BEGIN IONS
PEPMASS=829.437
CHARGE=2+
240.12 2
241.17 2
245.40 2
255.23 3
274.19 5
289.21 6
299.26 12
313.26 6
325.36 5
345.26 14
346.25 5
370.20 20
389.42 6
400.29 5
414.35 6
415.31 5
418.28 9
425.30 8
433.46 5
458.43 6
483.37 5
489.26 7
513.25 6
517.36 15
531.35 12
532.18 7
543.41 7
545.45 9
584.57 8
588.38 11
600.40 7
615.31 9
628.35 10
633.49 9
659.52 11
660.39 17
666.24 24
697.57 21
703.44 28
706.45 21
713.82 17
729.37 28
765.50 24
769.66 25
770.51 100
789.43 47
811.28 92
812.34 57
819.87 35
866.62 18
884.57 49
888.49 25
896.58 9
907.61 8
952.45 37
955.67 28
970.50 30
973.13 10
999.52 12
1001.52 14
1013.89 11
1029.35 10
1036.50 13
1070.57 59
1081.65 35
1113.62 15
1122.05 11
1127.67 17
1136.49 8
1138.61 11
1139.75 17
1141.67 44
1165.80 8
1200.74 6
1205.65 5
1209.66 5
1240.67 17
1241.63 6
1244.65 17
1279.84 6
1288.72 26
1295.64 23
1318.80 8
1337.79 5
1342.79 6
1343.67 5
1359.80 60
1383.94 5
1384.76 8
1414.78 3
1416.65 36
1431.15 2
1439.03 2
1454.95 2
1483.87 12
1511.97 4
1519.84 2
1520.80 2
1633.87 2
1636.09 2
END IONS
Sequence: [+57.0215]-LQAFADANPQSIAVR (confidence 70%); alternatively none of these (confidence 30%)
Annotation:
m/z 274.19: y2
m/z 299.26: b2
m/z 345.26: y3
m/z 370.20: b3
m/z 458.43: y4
m/z 489.26: a4
m/z 517.36: b4
m/z 545.45: y5
m/z 588.38: b5
m/z 703.44: b6
m/z 770.51: y7
m/z 866.62: y8-H2O
m/z 884.57: y8
m/z 888.49: b8
m/z 955.67: y9
m/z 1070.57: y10
m/z 1113.62: b10
m/z 1141.67: y11
m/z 1200.74: b11
m/z 1288.72: y12
m/z 1295.64: b12-H2O
m/z 1342.79: y13-NH3
m/z 1343.67: y13-NH3 iso1
m/z 1359.80: y13
m/z 1384.76: b13
m/z 1483.87: b14

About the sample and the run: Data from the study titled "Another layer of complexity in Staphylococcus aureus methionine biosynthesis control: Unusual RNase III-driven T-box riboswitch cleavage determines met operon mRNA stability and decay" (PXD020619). Species sampled: Staphylococcus aureus subsp. aureus str. Newman. Conditions of this sample: strain: Newman; material: cells; medium: chemically defined medium without methionine; treatment: methionine addition after methionine deprivation; dose: 10 mM methionine. Digestion enzyme: trypsin. Fragment m/z values are accurate only to about 0.5.